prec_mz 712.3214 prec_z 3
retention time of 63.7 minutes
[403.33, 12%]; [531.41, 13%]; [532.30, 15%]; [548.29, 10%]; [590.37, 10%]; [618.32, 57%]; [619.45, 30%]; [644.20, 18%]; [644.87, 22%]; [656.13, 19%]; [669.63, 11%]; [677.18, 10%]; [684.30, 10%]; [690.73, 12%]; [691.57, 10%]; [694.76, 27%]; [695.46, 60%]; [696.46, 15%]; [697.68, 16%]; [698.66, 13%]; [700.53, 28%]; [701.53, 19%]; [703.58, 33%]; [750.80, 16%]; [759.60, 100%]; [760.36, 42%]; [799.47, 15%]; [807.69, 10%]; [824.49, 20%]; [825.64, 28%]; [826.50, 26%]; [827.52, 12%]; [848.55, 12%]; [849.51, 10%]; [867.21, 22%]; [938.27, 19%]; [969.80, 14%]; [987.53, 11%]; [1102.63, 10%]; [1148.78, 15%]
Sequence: FDELITENADYEYEVER
Certainty: firm
Other possibilities: -
Modified residues: none
Intensity explained: 46%
Precursor neutral mass: 2133.942 Da
Matched peaks:
m/z 403.33: y(3)+
m/z 532.30: y(4)+
m/z 590.37: a(5)+
m/z 618.32: b(5)+
m/z 619.45: b(5)+ isotope
m/z 695.46: y(5)+
m/z 696.46: y(5)+ isotope
m/z 759.60: y(12)++
m/z 824.49: y(6)+
m/z 848.55: b(7)+
m/z 867.21: b(14)++
m/z 987.53: y(7)+
m/z 1102.63: y(8)+
m/z 1148.78: b(10)+

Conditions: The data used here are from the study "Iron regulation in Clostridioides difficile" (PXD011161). The biological material was derived from Clostridioides difficile 050-P50-2011. Recorded for this sample: material: cells (cytoplasmic proteome); genotype: wild type; treatment: high iron; dose: 15 µM iron; time: exponential growth phase; medium: Clostridium difficile minimal medium (CDMM). Protease for the digest: trypsin. Instrument = LTQ Orbitrap Elite; fragmentation = CID. Fragment tolerance: 0.5 m/z.